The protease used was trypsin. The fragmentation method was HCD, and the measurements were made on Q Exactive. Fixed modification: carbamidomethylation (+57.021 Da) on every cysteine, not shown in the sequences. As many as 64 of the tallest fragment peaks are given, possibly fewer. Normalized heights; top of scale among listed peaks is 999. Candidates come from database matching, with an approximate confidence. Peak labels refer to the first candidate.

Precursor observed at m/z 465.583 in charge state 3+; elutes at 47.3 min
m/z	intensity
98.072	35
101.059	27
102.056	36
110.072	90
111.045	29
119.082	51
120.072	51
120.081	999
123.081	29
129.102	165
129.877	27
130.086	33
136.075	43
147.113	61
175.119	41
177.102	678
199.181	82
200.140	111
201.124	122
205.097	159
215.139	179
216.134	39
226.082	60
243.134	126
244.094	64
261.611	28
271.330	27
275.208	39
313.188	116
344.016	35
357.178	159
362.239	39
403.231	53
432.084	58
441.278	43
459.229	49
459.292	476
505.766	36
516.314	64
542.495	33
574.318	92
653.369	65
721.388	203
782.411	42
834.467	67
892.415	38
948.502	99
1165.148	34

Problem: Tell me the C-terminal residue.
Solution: K, that is, lysine.

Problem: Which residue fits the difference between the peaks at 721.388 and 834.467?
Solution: The residue matching the gap of 113.079 is leucine or isoleucine (L/I), residue mass 113.084.

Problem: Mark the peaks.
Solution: y_1 (147.113), y_2 (275.208), y_3 (362.239), y_4 (459.292), y_5 (574.318), y_6 (721.388), y_7 (834.467), y_8 (948.502), b_2 (205.097), y_1-H2O (129.102), y_1-NH3 (130.086), y_4-H2O (441.278), a_2 (177.102), internal LE-CO (215.139), internal SK (216.134), internal EN-H2O (226.082), internal LE (243.134), internal EN (244.094), internal PSK (313.188), internal LEN (357.178), Imm-E (102.056), Imm-F (120.081)

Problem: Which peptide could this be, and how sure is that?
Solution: GFLENLFDPSKK
Confidence: secure
Other contenders: none close

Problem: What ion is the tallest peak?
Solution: What appears at m/z 120.081 is Imm-F, namely the immonium ion of phenylalanine.

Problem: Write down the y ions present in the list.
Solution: y1, y2, y3, y4, y5, y6, y7 and y8.